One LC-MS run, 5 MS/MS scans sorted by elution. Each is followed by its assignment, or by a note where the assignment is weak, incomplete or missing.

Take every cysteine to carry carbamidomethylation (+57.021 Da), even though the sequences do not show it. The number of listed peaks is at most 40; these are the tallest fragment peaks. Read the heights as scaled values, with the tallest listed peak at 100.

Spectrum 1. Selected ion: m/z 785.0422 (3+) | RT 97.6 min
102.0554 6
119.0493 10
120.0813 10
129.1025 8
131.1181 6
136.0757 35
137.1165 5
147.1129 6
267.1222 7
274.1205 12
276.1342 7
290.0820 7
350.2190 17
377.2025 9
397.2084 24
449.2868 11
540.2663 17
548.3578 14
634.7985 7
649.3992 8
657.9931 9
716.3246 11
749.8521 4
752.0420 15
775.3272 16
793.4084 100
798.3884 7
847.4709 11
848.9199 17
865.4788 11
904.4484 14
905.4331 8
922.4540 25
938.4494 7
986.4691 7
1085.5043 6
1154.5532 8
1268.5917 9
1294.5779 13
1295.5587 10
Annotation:
ion	m/z
y1 +K	147.1129
y3 +TE	377.2025
y4 +Y	540.2663
y7 +PGV	793.4084
y7 2+	397.2084
y8 +E	922.4540
y9 +Y	1085.5043
b10	1154.5532
b11 +N	1268.5917
b11 2+	634.7985
b12 2+ +Y	716.3246
y1-H2O	129.1025
y8-H2O	904.4484
y8-NH3	905.4331
int(IHV)	350.2190
int(IHVV)	449.2868
imm. E	102.0554
imm. Y	136.0757
Likeliest peptide: [Carbamyl]-VIHVVTSEMDNYEPGVYTEK - good, 90%
Molecular formula: C103H157N25O36S | Source protein: Catenin alpha-1 (CTNNA1, P35221) | Position in protein: 552-571

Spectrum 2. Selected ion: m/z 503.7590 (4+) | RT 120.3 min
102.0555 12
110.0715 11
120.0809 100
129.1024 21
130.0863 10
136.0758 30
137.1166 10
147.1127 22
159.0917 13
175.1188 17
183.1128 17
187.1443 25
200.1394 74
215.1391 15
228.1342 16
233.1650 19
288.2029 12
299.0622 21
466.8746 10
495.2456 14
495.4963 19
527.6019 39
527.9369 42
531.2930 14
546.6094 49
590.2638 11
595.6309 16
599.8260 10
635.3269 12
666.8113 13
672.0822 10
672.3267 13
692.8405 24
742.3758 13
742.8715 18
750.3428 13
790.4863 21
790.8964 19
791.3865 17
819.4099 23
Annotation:
ion	m/z
y1 +K	147.1127
y10 2+	635.3269
y11 2+ +D	692.8405
y12 2+ +V	742.3758
y12 3+	495.2456
y13 2+ +P	790.8964
y13 3+	527.6019
y14 2+ +G	819.4099
y14 3+	546.6094
y15 3+ +F	595.6309
b2 +NL	228.1342
y1-H2O	129.1024
y1-NH3	130.0863
a2	200.1394
int(LT-CO)	187.1443
int(LT)	215.1391
imm. E	102.0555
imm. H	110.0715
imm. F	120.0809
y13 3+ 13C	527.9369
y12 2+ 13C	742.8715
Likeliest peptide: NLFGPVDHEELTRDLEK - good, 90%
Molecular formula: C88H138N24O30 | Source protein: Cyclin-dependent kinase inhibitor 1B (CDKN1B, P46527) | Position in protein: 31-47

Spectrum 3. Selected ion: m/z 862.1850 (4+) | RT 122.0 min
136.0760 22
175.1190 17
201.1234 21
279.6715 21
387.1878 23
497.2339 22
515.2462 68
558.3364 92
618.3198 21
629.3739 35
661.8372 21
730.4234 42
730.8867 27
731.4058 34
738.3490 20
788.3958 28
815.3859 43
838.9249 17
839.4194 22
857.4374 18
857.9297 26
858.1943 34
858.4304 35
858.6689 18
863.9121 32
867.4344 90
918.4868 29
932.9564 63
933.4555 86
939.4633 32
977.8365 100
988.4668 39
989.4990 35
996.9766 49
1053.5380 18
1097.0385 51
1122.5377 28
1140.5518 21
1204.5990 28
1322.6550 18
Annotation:
ion	m/z
y1 +R	175.1190
y5	558.3364
y5 2+	279.6715
y6 +A	629.3739
y7 +T	730.4234
y9 +GM	918.4868
y12 +SQA	1204.5990
y15 2+ +KGA	730.8867
y16 2+ +N[Deamidated]	788.3958
y17 2+ +T	838.9249
y18 2+ +G	867.4344
y19 2+ +M	932.9564
y20 2+ +Q	996.9766
y21 2+ +L	1053.5380
y22 2+ +S	1097.0385
y29 3+	977.8365
b4	387.1878
b5 +Q	515.2462
b11	1140.5518
y18-H2O 2+	858.4304
y20-NH3 2+	988.4668
b5-H2O	497.2339
b11-H2O	1122.5377
b13-H2O	1322.6550
prec-NH3 4+	857.9297
int(IS)	201.1234
y17 2+ 13C	839.4194
y19 2+ 13C	933.4555
Likeliest peptide: LGTDQPLDQATISLQMGTN[Deamidated]KGASQAGMTAPGTKR - firm, 98%
Molecular formula: C142H241N43O52S2 | Source protein: Calponin-1 (CNN1, P51911) | Position in protein: 193-226

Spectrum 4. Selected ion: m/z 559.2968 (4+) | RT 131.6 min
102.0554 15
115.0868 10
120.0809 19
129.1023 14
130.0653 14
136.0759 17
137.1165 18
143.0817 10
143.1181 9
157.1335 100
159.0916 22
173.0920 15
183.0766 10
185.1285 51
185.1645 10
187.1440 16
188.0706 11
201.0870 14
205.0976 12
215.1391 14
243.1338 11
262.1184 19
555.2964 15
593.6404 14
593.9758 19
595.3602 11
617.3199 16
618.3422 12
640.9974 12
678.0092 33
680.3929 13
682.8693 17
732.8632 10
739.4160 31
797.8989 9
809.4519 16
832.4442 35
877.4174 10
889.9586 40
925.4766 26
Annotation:
ion	m/z
y10 2+	682.8693
y11 2+ +L	739.4160
y13 2+ +GE	832.4442
y13 3+	555.2964
y14 2+ +N[Deamidated]	889.9586
y14 3+	593.6404
y15 2+ +A	925.4766
y15 3+	617.3199
y16 3+ +A	640.9974
b2 +AL	185.1285
y1-H2O	129.1023
a2	157.1335
int(AA-CO)	115.0868
int(AA)	143.0817
int(EA-CO)	173.0920
int(EA-H2O)	183.0766
int(EA)	201.0870
int(LE-CO)	215.1391
int(LE)	243.1338
imm. E	102.0554
imm. Y	136.0759
imm. W	159.0916
y14 3+ 13C	593.9758
Likeliest peptide: ALEAAN[Deamidated]GELEVKIRDWYQK - good, 90%
Molecular formula: C100H156N26O32 | Source protein: Keratin, type I cytoskeletal 19 (KRT19, P08727) | Position in protein: 100-118

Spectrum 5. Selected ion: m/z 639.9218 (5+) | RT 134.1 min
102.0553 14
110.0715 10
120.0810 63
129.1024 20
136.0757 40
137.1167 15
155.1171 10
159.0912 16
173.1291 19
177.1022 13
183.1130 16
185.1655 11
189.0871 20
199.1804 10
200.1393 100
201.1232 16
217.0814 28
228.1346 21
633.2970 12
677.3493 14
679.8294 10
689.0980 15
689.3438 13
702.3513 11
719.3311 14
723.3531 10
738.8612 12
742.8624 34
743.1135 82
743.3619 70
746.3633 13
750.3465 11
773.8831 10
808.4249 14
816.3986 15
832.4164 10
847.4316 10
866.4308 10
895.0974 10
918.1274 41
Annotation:
ion	m/z
y6	702.3513
y15 2+	816.3986
y21 3+	808.4249
y24 3+ +AEE	918.1274
b2 +NI	228.1346
b13-H2O 2+	773.8831
a2	200.1393
imm. E	102.0553
imm. Y	136.0757
imm. W	159.0912
Likeliest peptide: NISEAEEWYKSKVSDLTQAAN[Deamidated]KNNDALR - speculative, 25%; NISEAEEWYKSKVSDLTQ[Deamidated]AANKNNDALR - speculative, 15%; NISEAEEWYKSKVSDLTQAANKNNDALR at M+1 - speculative, 15%; other - tentative, 45%

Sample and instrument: The sample is from Homo sapiens. The sample: material: FFPE prostate tissue; extract: whole cell protein extract; method: super-SILAC spike-in, SAX fractionation, Q Exactive. Protease for the digest: trypsin. Fragmentation was carried out by HCD.